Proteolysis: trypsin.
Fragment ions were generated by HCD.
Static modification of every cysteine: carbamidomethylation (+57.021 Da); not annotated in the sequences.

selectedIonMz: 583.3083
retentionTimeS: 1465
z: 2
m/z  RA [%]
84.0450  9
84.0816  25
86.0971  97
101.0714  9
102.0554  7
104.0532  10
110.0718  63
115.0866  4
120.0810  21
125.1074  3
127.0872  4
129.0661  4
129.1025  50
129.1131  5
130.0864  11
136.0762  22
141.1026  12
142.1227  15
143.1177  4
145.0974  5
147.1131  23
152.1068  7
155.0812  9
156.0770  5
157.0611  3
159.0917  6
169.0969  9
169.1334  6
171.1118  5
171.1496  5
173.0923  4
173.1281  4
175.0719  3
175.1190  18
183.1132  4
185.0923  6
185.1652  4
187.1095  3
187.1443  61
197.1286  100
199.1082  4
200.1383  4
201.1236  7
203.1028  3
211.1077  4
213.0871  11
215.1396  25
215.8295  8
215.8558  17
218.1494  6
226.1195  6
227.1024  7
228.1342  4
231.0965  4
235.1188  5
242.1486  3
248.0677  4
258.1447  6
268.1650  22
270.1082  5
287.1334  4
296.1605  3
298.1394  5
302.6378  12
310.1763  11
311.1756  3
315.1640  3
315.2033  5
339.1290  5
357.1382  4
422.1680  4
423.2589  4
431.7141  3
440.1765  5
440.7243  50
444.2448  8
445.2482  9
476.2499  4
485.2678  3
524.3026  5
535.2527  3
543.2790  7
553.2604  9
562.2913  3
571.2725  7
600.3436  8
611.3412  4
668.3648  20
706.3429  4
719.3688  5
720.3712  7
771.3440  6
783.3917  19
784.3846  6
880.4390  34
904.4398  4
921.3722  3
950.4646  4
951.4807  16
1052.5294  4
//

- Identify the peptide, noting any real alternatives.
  {"LTAPDGSTLYK": "almost certain, 99%"}

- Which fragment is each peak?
  y1 = 147.1131, y2 = 310.1763, y3 = 423.2589, y4 = 524.3026, y5 = 611.3412, y6 = 668.3648, y7 = 783.3917, y8 = 880.4390, y8++ = 440.7243, y9 = 951.4807, y9++ = 476.2499, y10 = 1052.5294, b2 = 215.1396, y1-H2O = 129.1025, y1-NH3 = 130.0864, y8-H2O++ = 431.7141, b2-H2O = 197.1286, b3-H2O = 268.1650, a2 = 187.1443, internal-AP-CO = 141.1026, internal-TA-CO = 145.0974, internal-TA-H2O = 155.0812, internal-AP = 169.0969, internal-TA = 173.0923, internal-PD-CO = 185.0923, internal-PD = 213.0871, internal-PDG = 270.1082, internal-PDGS = 357.1382, internal-PDGSTL = 571.2725, immonium K-NH3 = 84.0816, immonium L/I = 86.0971, immonium Y = 136.0762

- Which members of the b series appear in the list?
  b2.

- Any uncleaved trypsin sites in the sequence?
  No, none.

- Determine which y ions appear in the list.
  y1, y2, y3, y4, y5, y6, y7, y8, y9 and y10.